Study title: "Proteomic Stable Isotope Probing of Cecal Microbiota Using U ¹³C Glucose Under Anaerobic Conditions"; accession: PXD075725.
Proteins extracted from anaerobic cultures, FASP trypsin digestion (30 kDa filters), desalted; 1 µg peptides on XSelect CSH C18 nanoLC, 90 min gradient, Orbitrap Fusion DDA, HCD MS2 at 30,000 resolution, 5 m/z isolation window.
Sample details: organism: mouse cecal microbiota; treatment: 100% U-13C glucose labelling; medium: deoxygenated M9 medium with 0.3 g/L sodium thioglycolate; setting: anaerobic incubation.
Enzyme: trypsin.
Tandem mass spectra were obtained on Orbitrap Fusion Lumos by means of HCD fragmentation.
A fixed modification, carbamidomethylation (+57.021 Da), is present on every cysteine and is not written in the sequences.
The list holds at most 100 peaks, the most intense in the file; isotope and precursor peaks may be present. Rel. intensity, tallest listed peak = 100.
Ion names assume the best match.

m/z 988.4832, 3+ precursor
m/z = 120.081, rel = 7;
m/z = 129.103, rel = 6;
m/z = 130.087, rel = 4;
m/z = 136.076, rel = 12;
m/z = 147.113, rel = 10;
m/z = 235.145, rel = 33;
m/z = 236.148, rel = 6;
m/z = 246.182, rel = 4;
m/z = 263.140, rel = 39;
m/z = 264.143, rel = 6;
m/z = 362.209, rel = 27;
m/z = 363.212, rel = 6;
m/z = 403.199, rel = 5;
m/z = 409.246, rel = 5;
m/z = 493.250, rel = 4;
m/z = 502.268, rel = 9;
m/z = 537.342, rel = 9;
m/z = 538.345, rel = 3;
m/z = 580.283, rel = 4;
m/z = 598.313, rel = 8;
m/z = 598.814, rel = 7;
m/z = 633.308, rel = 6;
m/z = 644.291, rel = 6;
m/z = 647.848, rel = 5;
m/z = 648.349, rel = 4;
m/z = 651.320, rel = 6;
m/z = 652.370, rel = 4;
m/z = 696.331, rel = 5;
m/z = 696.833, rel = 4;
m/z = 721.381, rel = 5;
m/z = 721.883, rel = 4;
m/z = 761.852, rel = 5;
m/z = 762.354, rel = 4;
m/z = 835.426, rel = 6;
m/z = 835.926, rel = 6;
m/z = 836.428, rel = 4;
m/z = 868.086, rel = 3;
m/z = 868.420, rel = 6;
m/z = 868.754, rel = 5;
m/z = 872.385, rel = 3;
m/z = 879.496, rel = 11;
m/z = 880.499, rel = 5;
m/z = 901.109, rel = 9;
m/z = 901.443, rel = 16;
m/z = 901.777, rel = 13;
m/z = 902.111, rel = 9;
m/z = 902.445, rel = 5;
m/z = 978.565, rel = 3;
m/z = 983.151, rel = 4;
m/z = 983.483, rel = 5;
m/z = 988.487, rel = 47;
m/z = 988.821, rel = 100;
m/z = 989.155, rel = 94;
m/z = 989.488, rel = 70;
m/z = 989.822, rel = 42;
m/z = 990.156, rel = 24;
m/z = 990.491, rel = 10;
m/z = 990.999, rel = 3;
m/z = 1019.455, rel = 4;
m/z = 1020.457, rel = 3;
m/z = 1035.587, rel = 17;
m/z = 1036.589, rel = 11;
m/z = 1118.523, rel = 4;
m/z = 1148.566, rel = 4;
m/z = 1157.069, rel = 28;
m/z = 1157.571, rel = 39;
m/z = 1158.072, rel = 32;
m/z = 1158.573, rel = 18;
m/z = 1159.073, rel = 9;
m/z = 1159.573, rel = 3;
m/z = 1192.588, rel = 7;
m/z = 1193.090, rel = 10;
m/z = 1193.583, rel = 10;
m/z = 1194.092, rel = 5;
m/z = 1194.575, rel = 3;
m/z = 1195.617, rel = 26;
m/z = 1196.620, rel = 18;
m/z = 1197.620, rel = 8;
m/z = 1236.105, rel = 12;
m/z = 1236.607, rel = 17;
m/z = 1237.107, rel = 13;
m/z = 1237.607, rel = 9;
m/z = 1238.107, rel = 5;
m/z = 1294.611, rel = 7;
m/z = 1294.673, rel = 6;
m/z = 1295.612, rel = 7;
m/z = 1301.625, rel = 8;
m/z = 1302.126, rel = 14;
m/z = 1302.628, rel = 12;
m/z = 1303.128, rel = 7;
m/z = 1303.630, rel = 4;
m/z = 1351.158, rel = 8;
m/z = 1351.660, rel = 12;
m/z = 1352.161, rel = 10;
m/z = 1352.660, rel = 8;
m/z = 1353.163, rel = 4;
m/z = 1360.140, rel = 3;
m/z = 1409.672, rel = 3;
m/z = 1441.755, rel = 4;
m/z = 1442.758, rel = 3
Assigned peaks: 147.113 = y1 +K, 246.182 = y2 +V, 409.246 = y3 +Y, 537.342 = y4 +K, 652.370 = y5 +D, 879.496 = y7 +NL, 978.565 = y8 +V, 1035.587 = y9 +G, 1195.617 = y10 +C, 598.313 = y10^2, 647.848 = y11^2 +V, 1441.755 = y12 +F, 721.381 = y12^2, 835.426 = y14^2 +PM, 1157.069 = y20^2, 1192.588 = y21^2 +A, 1236.105 = y22^2 +S, 1301.625 = y23^2 +M, 868.086 = y23^3, 1351.158 = y24^2 +V, 901.109 = y24^3, 263.140 = b2 +YV, 362.209 = b3 +V, 493.250 = b4 +M, 580.283 = b5 +S, 651.320 = b6 +A, 1294.611 = b12, 696.331 = b13^2 +P, 761.852 = b14^2 +M, 129.103 = y1-H2O, 130.087 = y1-NH3, 1148.566 = y20-NH3^2, 633.308 = b6-H2O, 235.145 = a2, 988.487 = prec^3, 644.291 = PSKDDT internal, 120.081 = imm. F, 136.076 = imm. Y, 236.148 = a2 M+1, 264.143 = b2 M+1, 363.212 = b3 M+1, 538.345 = y4 M+1, 598.814 = y10^2 M+1, 648.349 = y11^2 M+1, 696.833 = b13^2 M+1, 721.883 = y12^2 M+1, 762.354 = b14^2 M+1, 835.926 = y14^2 M+1, 836.428 = y14^2 M+2, 868.420 = y23^3 M+1, 868.754 = y23^3 M+2, 880.499 = y7 M+1, 901.443 = y24^3 M+1, 901.777 = y24^3 M+2, 902.111 = y24^3 M+3, 988.821 = prec^3 M+1, 989.155 = prec^3 M+2, 989.488 = prec^3 M+3, 1036.589 = y9 M+1, 1157.571 = y20^2 M+1, 1158.072 = y20^2 M+2, 1158.573 = y20^2 M+3, 1193.090 = y21^2 M+1, 1193.583 = y21^2 M+2, 1194.092 = y21^2 M+3, 1196.620 = y10 M+1, 1197.620 = y10 M+2, 1236.607 = y22^2 M+1, 1237.107 = y22^2 M+2, 1237.607 = y22^2 M+3, 1295.612 = b12 M+1, 1302.126 = y23^2 M+1, 1302.628 = y23^2 M+2, 1303.128 = y23^2 M+3, 1351.660 = y24^2 M+1, 1352.161 = y24^2 M+2, 1352.660 = y24^2 M+3, 1442.758 = y12 M+1
Assignment: YVVMSAPSKDDTPMFVCGVNLDKYVK 99%
Modifications: only the fixed ones | Calculated monoisotopic mass: 2962.4279 Da | Share of listed intensity explained: 86% | Bond coverage: 18 of 25 | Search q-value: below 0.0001 | Order taken from the database: Y1-V2, P7-T12, N20-L21